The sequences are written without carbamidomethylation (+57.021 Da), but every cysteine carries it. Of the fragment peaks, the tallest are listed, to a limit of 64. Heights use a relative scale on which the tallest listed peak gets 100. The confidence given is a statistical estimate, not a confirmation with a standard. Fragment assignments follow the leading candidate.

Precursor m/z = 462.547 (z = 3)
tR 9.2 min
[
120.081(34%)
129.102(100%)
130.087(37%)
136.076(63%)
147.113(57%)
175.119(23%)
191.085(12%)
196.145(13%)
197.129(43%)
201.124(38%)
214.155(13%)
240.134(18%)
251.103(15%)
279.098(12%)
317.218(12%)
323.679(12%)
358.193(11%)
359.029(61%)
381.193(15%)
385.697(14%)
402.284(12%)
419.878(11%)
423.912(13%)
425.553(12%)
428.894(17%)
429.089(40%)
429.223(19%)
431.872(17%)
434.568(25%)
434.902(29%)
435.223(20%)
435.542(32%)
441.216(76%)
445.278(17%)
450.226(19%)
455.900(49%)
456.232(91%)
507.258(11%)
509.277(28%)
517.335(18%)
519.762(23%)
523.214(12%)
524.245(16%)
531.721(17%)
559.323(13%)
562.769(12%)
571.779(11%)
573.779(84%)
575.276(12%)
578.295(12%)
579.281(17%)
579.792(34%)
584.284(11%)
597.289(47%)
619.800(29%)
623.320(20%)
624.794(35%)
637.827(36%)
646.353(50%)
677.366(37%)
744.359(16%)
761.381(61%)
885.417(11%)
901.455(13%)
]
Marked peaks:
  147.113 y1 +K
  317.218 y3 +GI
  517.335 y5 +SL
  677.366 y6 +C
  901.455 y8 +SH
  519.762 y9^2 +H
  584.284 y10^2 +E
  619.800 y11^2 +A
  129.102 y1-H2O
  130.087 y1-NH3
  575.276 y10-H2O^2
  191.085 a2
  441.216 prec-CH4SO^3
Likeliest peptide: M[+15.9949]AEHSHCSLGIK
Probability correct: 90%
Calculated mass: 1384.6228 Da
Matched intensity: 25%
Backbone bonds with an ion: 8 of 11
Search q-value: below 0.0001
Neutral mass: 1384.619 Da
Probable co-eluting peptide: QLEKDFNSM[+15.9949]KK, charge 3, m/z 461.90; its peaks: y4 509.277, y5 623.320, b6 761.381, y7 885.417

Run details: The sample derives from Mus musculus. Sample conditions: material: kidney; time: adult; extract: 80S ribosome (monosome) proteins. Enzyme used for proteolysis: trypsin. MS2 spectra: HCD, acquired on Orbitrap Fusion Lumos.